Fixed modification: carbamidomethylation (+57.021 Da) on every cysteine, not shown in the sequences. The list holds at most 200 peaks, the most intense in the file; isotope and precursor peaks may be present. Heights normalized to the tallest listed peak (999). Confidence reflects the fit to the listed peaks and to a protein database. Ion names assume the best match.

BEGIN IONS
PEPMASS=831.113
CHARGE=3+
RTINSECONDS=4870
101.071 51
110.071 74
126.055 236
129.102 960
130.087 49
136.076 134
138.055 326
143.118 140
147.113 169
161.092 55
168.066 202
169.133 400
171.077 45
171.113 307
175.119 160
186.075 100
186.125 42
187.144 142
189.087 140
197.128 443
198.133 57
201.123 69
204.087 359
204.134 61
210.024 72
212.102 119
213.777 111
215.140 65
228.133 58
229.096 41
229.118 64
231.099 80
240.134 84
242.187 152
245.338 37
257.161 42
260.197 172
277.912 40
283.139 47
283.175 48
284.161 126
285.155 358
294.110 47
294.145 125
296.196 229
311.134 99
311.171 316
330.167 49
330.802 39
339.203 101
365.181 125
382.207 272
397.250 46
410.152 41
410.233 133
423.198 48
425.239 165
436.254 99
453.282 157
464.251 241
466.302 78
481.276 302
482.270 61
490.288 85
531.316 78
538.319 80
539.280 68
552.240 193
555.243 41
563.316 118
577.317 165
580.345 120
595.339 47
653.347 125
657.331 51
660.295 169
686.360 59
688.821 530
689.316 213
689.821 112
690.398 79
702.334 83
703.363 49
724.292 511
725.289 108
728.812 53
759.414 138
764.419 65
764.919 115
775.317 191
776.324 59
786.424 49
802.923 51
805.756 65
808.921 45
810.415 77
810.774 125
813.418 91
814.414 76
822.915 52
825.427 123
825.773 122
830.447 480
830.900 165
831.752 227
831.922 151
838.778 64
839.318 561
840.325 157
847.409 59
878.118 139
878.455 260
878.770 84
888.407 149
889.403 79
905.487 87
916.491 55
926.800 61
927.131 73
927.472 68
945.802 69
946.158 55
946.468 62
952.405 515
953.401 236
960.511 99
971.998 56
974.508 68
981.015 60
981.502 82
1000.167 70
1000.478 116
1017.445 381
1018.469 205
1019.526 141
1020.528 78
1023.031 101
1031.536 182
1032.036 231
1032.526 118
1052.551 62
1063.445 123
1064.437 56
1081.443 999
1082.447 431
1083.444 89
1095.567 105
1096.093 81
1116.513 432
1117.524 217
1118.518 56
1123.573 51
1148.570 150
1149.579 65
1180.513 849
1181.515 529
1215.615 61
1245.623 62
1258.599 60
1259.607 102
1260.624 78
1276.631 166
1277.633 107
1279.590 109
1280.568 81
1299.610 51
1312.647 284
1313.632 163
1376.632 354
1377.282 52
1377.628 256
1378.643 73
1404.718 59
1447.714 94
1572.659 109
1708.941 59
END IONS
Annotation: 129.102 y1-H2O; 1032.036 y18 2+ isotope; 1031.536 y18 2+; 260.197 y2; 147.113 y1; 1276.631 y11; 577.317 y5; 242.187 y2-H2O; 1148.570 y10; 1019.526 y9; 189.087 b2; 759.414 b7; 284.161 b3-H2O; 825.427 precursor-NH3 3+; 1277.633 y11 isotope; 1095.567 y19 2+; 1259.607 y11-NH3; 1023.031 y18-NH3 2+; 905.487 y8; 490.288 y4; 690.398 y6; 531.316 b5; 1020.528 y9 isotope; 974.508 b9; 1149.579 y10 isotope; 981.015 y17 2+; 1258.599 y11-H2O; 1404.718 y12; 971.998 y17-H2O 2+; 161.092 a2; 916.491 y16 2+; 802.923 y14 2+; 101.071 imm Q; 130.087 y1-NH3; 171.077 b2-H2O
First choice: TSLKTEVQSLKQENSQLSTELK (90%)
Mods: none
Chemical formula: C105H183N29O40
Bond coverage: 18 of 21
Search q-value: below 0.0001
Measured neutral mass: 2490.317 Da
Order taken from the database: T1-S2, S15-Q16, T19-E20

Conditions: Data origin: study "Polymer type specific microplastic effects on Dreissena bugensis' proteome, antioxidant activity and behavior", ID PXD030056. Sample origin: Dreissena rostriformis bugensis. Sample details: material: digestive gland. The peptides come from proteins digested with trypsin. The peptides were measured on Q Exactive HF-X.